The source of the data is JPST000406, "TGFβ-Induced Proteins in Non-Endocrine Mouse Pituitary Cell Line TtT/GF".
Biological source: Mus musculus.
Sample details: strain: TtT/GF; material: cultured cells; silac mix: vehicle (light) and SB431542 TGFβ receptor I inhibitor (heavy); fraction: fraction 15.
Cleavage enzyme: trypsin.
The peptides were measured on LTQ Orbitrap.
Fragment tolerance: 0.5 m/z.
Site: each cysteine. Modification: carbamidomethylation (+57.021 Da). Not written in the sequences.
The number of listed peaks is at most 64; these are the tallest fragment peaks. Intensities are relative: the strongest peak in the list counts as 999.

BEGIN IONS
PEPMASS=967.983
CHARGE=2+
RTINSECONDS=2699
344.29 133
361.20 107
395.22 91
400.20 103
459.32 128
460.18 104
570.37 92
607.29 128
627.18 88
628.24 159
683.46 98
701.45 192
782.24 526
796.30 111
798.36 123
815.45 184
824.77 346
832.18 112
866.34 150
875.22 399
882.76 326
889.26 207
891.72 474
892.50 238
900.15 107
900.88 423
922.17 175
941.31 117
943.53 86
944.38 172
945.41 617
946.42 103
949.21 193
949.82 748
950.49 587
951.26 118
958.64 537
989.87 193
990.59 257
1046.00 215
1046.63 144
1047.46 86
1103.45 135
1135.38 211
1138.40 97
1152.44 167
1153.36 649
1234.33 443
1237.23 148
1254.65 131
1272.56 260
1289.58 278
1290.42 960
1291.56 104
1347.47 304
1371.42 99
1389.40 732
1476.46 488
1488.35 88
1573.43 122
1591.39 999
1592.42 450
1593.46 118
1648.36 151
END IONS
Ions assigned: 344.29 -> y3 +GK(+6.02)K(+6.02); 459.32 -> y4 +D; 701.45 -> y6 +LE; 832.18 -> y7 +M; 889.26 -> y8 +G; 1153.36 -> y10 +YT; 1290.42 -> y11 +H; 1389.40 -> y12 +V; 1488.35 -> y13 +V; 875.22 -> y15(2+) +TC; 782.24 -> b7; 945.41 -> b8 +Y; 1103.45 -> b10 +TG; 1234.33 -> b11 +M; 1347.47 -> b12 +L; 1476.46 -> b13 +E; 1591.39 -> b14 +D; 796.30 -> b14(2+); 891.72 -> b16(2+) +GK(+6.02); 1135.38 -> y10-18; 1371.42 -> y12-18; 627.18 -> b6-18; 628.24 -> b6-17; 1573.43 -> b14-18; 824.77 -> y14(2+) or b15(2+); 1648.36 -> b15 or y14; 958.64 -> parent-18(2+); 946.42 -> b8 13C; 1291.56 -> y11 13C; 1592.42 -> b14 13C
ID: GQTCVVHYTGMLEDGK(+6.02)K(+6.02)
Confidence: 99%
Modified residues: a heavy SILAC label on K16 and a heavy SILAC label on K17; Matched intensity: 61%; Bond coverage: 13 of 16; Taxon: Mus musculus; Neutral mass: 1933.951 Da; Stretches of unproven order: G1-Q2, T3-C4, G15-K16